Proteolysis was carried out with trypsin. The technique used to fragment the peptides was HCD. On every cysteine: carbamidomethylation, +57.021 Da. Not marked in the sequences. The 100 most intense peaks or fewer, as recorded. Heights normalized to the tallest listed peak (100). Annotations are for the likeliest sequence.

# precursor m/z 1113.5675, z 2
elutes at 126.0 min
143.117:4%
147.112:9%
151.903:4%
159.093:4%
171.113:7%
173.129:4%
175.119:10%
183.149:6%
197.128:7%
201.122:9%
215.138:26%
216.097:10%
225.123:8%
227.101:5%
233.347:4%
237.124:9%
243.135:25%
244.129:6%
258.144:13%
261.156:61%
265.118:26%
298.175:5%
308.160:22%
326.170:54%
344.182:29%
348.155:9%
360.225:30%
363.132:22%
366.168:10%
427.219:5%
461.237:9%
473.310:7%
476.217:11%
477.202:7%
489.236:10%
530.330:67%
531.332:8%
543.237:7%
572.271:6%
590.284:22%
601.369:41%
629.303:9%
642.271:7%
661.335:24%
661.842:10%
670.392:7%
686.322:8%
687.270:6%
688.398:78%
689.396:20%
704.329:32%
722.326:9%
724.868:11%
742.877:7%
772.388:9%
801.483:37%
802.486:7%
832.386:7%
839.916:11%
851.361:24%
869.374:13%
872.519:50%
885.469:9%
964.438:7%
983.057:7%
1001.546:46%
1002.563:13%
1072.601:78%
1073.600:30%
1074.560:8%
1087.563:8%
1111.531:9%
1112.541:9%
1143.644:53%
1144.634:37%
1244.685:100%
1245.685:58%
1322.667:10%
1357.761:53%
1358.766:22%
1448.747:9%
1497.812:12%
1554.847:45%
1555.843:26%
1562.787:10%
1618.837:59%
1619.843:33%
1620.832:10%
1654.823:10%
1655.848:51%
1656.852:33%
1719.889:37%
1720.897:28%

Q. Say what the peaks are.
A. 143.12 is GL-CO internal; 147.11 is y(1); 171.11 is GL internal; 173.13 is LS-CO internal; 201.12 is LS internal; 215.14 is a(2); 216.10 is TGG internal; 225.12 is b(2)-H2O; 237.12 is TY-CO internal; 243.14 is b(2); 244.13 is y(2)-NH3; 261.16 is y(2); 265.12 is TY internal; 326.17 is b(3)-H2O; 344.18 is b(3); 348.16 is TYT-H2O internal; 360.23 is y(3); 363.13 is TGGM(+15.99) internal; 366.17 is TYT internal; 473.31 is y(4); 489.24 is b(4)-H2O; 530.33 is y(5); 531.33 is y(5) isotope; 590.28 is b(5)-H2O; 601.37 is y(6); 670.39 is y(7)-H2O; 688.40 is y(7); 689.40 is y(7) isotope; 704.33 is b(7)-H2O; 722.33 is b(7); 801.48 is y(8); 802.49 is y(8) isotope; 851.36 is b(8)-H2O; 869.37 is b(8); 872.52 is y(9); 964.44 is b(9)-H2O; 1001.55 is y(10); 1072.60 is y(11); 1073.60 is y(11) isotope; 1143.64 is y(12); 1244.69 is y(13); 1245.69 is y(13) isotope; 1357.76 is y(14); 1358.77 is y(14) isotope; 1554.85 is y(17)-CH4SO; 1555.84 is y(17)-CH4SO isotope; 1618.84 is y(17); 1619.84 is y(17) isotope; 1719.89 is y(18); 1720.90 is y(18) isotope

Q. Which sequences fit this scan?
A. ELTYTGGM(+15.99)ITAAEALSAGLVNK, high, 99%